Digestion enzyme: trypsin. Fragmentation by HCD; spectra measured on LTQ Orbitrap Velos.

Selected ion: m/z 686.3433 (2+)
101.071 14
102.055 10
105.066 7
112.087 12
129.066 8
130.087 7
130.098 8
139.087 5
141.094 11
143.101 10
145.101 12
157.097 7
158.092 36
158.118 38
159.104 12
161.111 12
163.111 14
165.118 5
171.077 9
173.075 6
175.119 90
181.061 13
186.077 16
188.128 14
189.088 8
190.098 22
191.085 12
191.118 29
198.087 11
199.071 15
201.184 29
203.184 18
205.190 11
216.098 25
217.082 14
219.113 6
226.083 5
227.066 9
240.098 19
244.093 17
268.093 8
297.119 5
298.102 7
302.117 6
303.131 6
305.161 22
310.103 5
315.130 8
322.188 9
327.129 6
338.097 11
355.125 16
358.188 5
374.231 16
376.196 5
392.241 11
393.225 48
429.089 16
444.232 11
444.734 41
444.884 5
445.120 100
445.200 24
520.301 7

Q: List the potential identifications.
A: (+304.21)-SQSEQDAFR 0.99

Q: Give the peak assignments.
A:
101.071  imm Q
102.055  imm E
112.087  imm R-NH3
158.092  y1-NH3
175.119  y1
305.161  y2-NH3
315.130  int. QDA
322.188  y2
376.196  y3-NH3
392.241  b1
393.225  y3
520.301  b2